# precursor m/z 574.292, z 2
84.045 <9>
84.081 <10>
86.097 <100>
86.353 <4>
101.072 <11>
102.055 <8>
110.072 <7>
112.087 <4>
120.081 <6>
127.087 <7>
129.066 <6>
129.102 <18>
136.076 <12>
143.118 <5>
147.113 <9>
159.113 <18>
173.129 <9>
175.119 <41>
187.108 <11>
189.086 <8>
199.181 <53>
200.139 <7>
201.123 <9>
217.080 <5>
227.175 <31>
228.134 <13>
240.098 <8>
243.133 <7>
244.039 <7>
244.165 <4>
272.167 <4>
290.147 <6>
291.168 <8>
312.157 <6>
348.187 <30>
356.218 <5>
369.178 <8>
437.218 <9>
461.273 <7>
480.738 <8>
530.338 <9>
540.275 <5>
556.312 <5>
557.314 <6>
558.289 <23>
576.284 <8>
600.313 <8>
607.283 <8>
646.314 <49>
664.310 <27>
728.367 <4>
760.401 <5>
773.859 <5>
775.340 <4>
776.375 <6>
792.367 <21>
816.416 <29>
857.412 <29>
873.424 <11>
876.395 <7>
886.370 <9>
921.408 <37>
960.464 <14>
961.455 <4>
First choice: LLEQGGM(ox)LDR
Est. probability: 0.99
Modified residues: oxidation on M7
Intensity explained: 46%
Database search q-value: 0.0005
Measured neutral mass: 1146.569 Da
Assigned peaks: E-H2O immonium at 84.045, L/I immonium at 86.097, Q immonium at 101.072, E immonium at 102.055, R-NH3 immonium at 112.087, y1 at 175.119, a2 at 199.181, b2 at 227.175, y2 at 290.147, b3 at 356.218, y6-CH4SO at 600.313, y5 at 607.283, y6 at 664.310, y7-CH4SO at 728.367, y7-NH3 at 775.340, y7 at 792.367, y8-CH4SO at 857.412, y8 at 921.408

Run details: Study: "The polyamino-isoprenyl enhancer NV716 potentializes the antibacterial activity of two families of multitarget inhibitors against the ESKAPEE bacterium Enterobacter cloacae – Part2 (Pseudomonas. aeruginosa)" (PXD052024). Sample origin: Pseudomonas aeruginosa BWHPSA046. Experimental condition: strain: PAO1; material: total cell lysate; extract: streptavidin enrichment of desthiobiotin-clicked proteins. Protein digestion was performed with trypsin. Instrument for these spectra: Q Exactive Plus. Fragment m/z values are singly charged equivalents where a charge could be assigned, and as recorded otherwise.